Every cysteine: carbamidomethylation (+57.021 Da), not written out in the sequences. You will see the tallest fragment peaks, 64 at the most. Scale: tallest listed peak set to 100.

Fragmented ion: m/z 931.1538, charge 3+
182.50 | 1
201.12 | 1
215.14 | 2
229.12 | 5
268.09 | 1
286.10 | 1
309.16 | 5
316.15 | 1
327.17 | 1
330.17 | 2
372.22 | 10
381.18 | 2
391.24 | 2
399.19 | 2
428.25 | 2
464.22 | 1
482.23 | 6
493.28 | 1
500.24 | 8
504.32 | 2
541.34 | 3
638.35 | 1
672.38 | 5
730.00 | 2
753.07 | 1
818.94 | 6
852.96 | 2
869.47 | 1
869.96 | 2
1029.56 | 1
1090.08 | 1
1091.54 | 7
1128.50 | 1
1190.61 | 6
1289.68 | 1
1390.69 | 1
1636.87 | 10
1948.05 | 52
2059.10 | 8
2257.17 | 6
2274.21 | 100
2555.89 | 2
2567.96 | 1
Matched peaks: y11 at 1091.54 | y12 at 1190.61 | y13 at 1289.68 | y16 at 1636.87 | y16++ at 818.94 | y17++ at 869.47 | y19 at 1948.05 | y22 at 2274.21 | b2 at 229.12 | b3 at 316.15 | y20-NH3 at 2059.10 | y20-H2O++ at 1029.56 | y22-NH3 at 2257.17 | b4-H2O at 399.19 | b5-H2O at 500.24 | a2 at 201.12 | int. LT at 215.14 | int. PTQ-H2O at 309.16 | int. PTQ at 327.17 | int. VVTQ at 428.25
ID: LDSTTPTQPLTPLHVVTQNGAEASSVK
P(correct): 90%
Molecular formula: C120H199N33O43
Monoisotopic mass: 2790.4400 Da
Precursor mass error: -0.1 ppm
Share of listed intensity explained: 81%
Cleavages seen: 9 of 26
Neutral mass: 2790.440 Da

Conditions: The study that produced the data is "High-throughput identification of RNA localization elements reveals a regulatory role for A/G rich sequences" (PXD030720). The sample was obtained from Mus musculus. Desthiobiotinylated in vitro transcribed RNA probes on streptavidin beads incubated with differentiated CAD or N2a cell lysate; eluates TCA-precipitated, microwave-assisted trypsin digestion; nanoAcquity UPLC with Q Exactive, HCD; MaxQuant label-free. Sample conditions: material: RNA pull-down eluate from differentiated neuronal cell lysate; extract: desthiobiotinylated RNA affinity purification. For digestion, trypsin was used. Measurements were performed with Q Exactive HF as the instrument. Fragment peaks have been charge-reduced to 1+ wherever their charge could be determined.